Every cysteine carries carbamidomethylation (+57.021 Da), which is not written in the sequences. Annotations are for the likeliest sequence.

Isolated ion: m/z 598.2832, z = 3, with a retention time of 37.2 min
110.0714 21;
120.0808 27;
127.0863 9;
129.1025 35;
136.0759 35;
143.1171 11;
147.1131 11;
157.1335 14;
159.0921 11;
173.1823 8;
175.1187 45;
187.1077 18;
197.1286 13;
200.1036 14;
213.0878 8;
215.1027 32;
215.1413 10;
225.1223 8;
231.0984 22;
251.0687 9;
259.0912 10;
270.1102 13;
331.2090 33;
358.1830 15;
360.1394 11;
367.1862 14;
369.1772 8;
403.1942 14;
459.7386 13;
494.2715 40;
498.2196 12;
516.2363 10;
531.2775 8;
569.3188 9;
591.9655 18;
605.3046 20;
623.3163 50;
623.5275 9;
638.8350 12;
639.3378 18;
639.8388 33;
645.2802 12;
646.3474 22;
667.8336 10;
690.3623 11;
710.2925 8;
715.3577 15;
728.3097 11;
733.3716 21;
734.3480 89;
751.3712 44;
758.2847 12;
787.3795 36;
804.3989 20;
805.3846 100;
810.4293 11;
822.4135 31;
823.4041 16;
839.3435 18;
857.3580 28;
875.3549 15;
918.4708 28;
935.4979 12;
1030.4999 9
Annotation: none
Plausible peptides: not identified
Observed mass: 1791.828 Da

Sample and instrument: The sample analysed here came from Scophthalmus maximus. The protease here was trypsin. Which instrument and fragmentation? Q Exactive HF and HCD.